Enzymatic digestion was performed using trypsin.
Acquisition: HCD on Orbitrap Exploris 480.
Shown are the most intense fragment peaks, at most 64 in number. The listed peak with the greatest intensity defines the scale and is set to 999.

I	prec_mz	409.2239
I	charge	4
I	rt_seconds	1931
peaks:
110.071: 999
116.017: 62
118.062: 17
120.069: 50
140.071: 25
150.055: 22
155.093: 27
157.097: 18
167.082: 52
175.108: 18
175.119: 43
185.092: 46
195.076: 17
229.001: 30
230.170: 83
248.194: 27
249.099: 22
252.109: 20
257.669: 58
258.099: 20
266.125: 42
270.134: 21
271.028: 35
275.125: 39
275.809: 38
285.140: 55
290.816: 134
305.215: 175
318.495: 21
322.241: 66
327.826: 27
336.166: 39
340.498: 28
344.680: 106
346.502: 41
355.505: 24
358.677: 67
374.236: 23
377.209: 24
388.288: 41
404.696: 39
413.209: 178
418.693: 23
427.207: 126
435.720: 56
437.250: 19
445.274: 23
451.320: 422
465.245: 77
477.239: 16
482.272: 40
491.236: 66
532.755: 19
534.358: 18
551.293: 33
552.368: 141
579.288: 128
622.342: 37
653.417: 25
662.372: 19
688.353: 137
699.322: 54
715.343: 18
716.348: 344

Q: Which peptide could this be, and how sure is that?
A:
  [TMTpro]-C[Carbamidomethyl]NHHQTTK[TMTpro] (99%)

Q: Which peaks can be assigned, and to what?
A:
imm(H)	110.071
internal-NH	252.109
internal-HQ	266.125
internal-HH	275.125
b4+++	285.140
tag ion	305.215
b5+++	327.826
b3++	358.677
b4-NH3++	418.693
b4++	427.207
a1	437.250
y1	451.320
b1	465.245
b5++	491.236
b6-H2O++	532.755
y2-H2O	534.358
a2	551.293
y2	552.368
b2	579.288
y3	653.417
a3	688.353
b3-NH3	699.322
b3	716.348